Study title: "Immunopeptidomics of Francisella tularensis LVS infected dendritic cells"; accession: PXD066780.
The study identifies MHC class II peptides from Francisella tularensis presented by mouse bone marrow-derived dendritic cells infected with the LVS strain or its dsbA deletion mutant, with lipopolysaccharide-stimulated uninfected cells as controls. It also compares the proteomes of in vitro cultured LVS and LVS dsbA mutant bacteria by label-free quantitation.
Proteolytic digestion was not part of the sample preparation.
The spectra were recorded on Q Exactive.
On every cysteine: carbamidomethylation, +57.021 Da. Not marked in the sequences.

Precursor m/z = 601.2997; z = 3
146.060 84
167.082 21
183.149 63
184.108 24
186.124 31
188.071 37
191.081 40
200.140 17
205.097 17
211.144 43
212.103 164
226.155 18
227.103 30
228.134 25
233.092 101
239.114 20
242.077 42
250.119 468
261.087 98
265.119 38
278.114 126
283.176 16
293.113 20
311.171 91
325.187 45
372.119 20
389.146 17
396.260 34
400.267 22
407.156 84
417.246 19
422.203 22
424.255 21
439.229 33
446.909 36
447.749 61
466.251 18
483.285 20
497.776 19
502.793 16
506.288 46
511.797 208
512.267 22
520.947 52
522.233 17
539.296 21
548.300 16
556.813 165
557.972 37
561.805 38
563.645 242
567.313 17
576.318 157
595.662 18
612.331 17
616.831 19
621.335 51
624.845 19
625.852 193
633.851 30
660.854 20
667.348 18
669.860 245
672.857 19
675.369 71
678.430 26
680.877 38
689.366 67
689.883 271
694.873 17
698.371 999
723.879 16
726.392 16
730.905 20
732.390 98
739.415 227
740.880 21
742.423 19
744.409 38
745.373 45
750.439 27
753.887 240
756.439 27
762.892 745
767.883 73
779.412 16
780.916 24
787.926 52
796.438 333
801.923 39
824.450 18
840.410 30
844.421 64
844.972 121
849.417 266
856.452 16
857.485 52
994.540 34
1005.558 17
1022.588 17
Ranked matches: {"NYEGPETHTSLRRLE": "99%"}
Formula: C76H120N24O27
Explained intensity: 47%
Bond coverage: 8 of 14
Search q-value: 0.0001
Observed mass: 1800.877 Da
Residues whose order the peaks leave open: H8-R12, R13-E15
Assigned peaks: y3 = 417.246, y8²⁺ = 506.288, y9²⁺ = 556.813, y10²⁺ = 621.335, y11²⁺ = 669.860, y12²⁺ = 698.371, y13²⁺ = 762.892, y14²⁺ = 844.421, b2 = 278.114, b3 = 407.156, y6-NH3 = 756.439, y7-NH3 = 857.485, y8-NH3 = 994.540, y8-NH3²⁺ = 497.776, y9-NH3²⁺ = 548.300, y10-H2O²⁺ = 612.331, y11-H2O²⁺ = 660.854, y12-H2O²⁺ = 689.366, y13-H2O²⁺ = 753.887, b2-NH3 = 261.087, b3-H2O = 389.146, a2 = 250.119, int(PE) = 227.103, int(TH) = 239.114, int(YE-CO) = 265.119, int(YE) = 293.113, int(HTSL) = 439.229